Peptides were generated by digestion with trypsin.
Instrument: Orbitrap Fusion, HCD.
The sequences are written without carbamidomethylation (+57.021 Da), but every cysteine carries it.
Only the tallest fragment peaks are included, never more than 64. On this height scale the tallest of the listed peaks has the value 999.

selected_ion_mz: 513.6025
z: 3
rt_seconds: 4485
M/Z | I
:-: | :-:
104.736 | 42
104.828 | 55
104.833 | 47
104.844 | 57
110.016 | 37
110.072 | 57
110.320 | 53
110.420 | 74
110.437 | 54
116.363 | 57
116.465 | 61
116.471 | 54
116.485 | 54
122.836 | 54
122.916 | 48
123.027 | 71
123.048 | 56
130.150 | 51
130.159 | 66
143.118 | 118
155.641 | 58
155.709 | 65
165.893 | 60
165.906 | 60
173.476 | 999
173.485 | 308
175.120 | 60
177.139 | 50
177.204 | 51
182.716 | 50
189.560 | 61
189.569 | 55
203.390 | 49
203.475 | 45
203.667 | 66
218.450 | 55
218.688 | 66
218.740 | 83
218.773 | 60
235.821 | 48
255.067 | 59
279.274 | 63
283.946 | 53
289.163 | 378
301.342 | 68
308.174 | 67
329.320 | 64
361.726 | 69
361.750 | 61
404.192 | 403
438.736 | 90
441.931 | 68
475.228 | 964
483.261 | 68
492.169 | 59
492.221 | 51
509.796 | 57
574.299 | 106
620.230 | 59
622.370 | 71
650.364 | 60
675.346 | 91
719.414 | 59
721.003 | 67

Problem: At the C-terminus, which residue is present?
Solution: That is arginine (R).

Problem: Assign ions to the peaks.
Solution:
* 175.120 = y1
* 289.163 = y3
* 404.192 = y4
* 475.228 = y5
* 574.299 = y6
* 675.346 = y7
* 308.174 = b3
* 650.364 = b6
* 483.261 = b9^2
* 143.118 = a2
* 622.370 = a6
* 110.072 = imm(H)

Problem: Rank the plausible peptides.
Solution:
1) VAHDKVVDTVAN(deam)GGR (99%)